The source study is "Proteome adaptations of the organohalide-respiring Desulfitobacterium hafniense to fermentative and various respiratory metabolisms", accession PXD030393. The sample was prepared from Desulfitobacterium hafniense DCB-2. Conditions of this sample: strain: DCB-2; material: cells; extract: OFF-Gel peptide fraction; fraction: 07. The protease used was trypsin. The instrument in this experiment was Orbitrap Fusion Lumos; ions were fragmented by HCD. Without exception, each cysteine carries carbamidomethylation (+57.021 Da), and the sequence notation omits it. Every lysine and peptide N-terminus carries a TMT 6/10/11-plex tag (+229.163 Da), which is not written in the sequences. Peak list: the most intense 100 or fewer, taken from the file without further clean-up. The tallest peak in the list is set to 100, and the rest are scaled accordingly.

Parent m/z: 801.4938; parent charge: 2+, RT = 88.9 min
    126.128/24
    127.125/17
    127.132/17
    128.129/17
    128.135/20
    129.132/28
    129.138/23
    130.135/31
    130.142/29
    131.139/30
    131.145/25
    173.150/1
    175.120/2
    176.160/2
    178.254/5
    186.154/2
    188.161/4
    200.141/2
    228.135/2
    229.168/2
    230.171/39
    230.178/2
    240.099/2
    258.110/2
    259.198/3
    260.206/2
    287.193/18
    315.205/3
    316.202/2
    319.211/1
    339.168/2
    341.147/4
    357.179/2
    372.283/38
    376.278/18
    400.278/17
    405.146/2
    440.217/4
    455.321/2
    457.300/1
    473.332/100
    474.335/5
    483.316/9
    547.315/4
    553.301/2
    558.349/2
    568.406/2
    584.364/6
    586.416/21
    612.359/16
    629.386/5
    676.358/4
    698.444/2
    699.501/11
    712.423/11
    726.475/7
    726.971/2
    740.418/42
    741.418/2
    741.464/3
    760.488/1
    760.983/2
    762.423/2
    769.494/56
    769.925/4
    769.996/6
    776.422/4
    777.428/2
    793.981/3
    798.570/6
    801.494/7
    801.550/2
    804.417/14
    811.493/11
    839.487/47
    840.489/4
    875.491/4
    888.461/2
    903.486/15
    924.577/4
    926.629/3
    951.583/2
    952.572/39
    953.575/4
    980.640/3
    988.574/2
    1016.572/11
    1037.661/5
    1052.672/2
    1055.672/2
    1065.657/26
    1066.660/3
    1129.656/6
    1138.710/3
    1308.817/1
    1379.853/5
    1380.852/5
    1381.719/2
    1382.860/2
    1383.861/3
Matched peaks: 126.128 [tag reporter] | 127.125 [tag reporter] | 127.132 [tag reporter] | 128.129 [tag reporter] | 128.135 [tag reporter] | 129.132 [tag reporter] | 129.138 [tag reporter] | 130.135 [tag reporter] | 130.142 [tag reporter] | 131.139 [tag reporter] | 131.145 [tag reporter] | 230.171 [whole tag] | 259.198 [a1] | 287.193 [b1] | 339.168 [internal EQV-H2O] | 357.179 [internal EQV] | 372.283 [a2] | 376.278 [y1] | 400.278 [b2] | 405.146 [internal M[Oxidation]EQ] | 455.321 [y2-H2O] | 473.332 [y2] | 474.335 [y2 isotope] | 483.316 [b3-CH4SO] | 547.315 [b3] | 568.406 [y3-H2O] | 586.416 [y3] | 612.359 [b4-CH4SO] | 676.358 [b4] | 699.501 [y4] | 740.418 [b5-CH4SO] | 741.418 [b5-CH4SO isotope] | 769.494 [precursor-CH4SO²⁺] | 769.996 [precursor-CH4SO²⁺ isotope] | 776.422 [a5] | 777.428 [a5 isotope] | 798.570 [y5] | 801.494 [precursor²⁺] | 804.417 [b5] | 839.487 [b6-CH4SO] | 840.489 [b6-CH4SO isotope] | 875.491 [a6] | 903.486 [b6] | 926.629 [y6] | 952.572 [b7-CH4SO] | 953.575 [b7-CH4SO isotope] | 988.574 [a7] | 1016.572 [b7] | 1037.661 [y7-H2O] | 1055.672 [y7] | 1065.657 [b8-CH4SO] | 1066.660 [b8-CH4SO isotope] | 1129.656 [b8] | 1138.710 [y8-CH4SO]
Proposed peptides:
* GIM[Oxidation]EQVILPK, 0.99
Theoretical neutral mass: 1600.9628 Da
Error: +6.4 ppm
Share of listed intensity explained: 86%
Cleavages seen: 9 of 9
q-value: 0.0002
Protein's organism: Desulfitobacterium hafniense
Measured neutral mass: 1600.973 Da
Residues the ladder does not order: none